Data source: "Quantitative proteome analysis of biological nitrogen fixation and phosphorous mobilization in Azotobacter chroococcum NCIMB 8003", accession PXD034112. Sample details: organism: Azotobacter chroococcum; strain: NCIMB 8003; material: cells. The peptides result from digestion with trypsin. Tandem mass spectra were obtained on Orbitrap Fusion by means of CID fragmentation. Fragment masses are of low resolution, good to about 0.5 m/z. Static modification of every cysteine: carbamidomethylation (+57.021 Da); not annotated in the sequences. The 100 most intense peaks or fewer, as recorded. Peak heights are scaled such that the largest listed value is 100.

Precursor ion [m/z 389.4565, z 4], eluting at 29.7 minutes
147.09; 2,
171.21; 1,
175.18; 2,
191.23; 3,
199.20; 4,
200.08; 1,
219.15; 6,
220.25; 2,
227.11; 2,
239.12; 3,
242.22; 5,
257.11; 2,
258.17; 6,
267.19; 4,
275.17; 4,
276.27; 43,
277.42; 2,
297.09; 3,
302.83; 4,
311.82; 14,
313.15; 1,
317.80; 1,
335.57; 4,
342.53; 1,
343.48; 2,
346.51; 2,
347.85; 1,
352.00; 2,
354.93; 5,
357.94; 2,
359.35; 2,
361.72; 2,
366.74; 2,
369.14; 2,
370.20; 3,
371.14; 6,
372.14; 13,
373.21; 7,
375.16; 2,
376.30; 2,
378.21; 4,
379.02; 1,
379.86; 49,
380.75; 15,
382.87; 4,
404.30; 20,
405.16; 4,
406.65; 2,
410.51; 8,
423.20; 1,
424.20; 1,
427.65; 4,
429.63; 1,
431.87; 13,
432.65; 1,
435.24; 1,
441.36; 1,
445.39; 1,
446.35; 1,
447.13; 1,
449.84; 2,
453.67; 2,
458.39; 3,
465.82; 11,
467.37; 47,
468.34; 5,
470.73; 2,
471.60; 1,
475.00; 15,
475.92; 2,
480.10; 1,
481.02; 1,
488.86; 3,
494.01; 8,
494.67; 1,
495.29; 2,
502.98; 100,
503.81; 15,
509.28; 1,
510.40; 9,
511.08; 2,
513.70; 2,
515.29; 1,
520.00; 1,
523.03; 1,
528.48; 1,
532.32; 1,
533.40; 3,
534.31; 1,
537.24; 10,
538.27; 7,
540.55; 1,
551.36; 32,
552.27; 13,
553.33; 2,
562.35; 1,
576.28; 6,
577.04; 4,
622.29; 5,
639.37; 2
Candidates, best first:
#1 KM[Oxidation]KDTELAAFEQK: 0.99
Modified residues: oxidation on M2; Molecular formula: C67H111N17O23S; Precursor mass error: +13.4 ppm; Share of listed intensity explained: 46%; Bond coverage: 6 of 12; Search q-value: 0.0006; Observed mass: 1553.797 Da
Fragment matches: 147.09: y1 | 275.17: y2 | 276.27: b2 | 311.82: y5(2+) | 404.30: y3 or b3 | 431.87: b7(2+) | 467.37: b8(2+) | 502.98: b9(2+) | 551.36: y4 | 552.27: y4 M+1 | 622.29: y5